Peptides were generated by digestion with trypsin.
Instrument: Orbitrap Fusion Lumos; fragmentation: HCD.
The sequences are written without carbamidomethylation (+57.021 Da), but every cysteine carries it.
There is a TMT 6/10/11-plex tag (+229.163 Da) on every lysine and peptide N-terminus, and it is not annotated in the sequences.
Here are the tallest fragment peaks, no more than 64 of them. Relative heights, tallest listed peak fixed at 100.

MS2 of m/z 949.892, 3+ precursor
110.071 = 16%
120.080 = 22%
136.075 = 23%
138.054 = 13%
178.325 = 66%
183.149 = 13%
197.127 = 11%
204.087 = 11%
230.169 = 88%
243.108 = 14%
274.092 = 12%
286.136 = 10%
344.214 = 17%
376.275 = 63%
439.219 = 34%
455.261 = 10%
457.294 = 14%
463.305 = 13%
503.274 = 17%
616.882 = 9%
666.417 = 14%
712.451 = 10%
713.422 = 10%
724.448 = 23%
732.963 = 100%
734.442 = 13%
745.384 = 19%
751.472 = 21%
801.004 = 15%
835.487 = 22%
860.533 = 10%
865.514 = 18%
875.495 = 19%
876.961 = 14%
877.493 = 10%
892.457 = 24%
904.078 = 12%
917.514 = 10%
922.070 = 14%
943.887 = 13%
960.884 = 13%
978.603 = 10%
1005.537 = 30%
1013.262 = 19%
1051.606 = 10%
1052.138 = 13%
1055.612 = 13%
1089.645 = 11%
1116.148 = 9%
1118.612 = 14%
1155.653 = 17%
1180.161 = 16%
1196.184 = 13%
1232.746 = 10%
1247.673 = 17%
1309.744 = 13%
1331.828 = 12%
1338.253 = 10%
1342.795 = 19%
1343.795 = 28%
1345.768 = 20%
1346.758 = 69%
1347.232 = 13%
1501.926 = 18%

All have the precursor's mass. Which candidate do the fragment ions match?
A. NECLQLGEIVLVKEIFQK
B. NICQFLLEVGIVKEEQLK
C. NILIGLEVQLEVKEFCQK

Choice B (NICQFLLEVGIVKEEQLK). For the b and y ions, the match counts are 2 for A, 25 for B and 4 for C.

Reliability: 0.99
Ion assignments: {"Imm-F": 120.080, "whole tag": 230.169, "b1+": 344.214, "y1+": 376.275, "b2+": 457.294, "y6++": 616.882, "y7++": 666.417, "b4+": 745.384, "y9++": 751.472, "y10++": 801.004, "y17+++": 835.487, "y11++": 865.514, "y5+": 875.495, "b5+": 892.457, "y12++": 922.070, "prec-H2O+++": 943.887, "y13++": 978.603, "b6+": 1005.537, "b14++": 1051.606, "y14++": 1052.138, "b15++": 1116.148, "b7+": 1118.612, "b16++": 1180.161, "y16++": 1196.184, "y6+": 1232.746, "b8+": 1247.673, "y7+": 1331.828, "b9+": 1346.758, "y9+": 1501.926}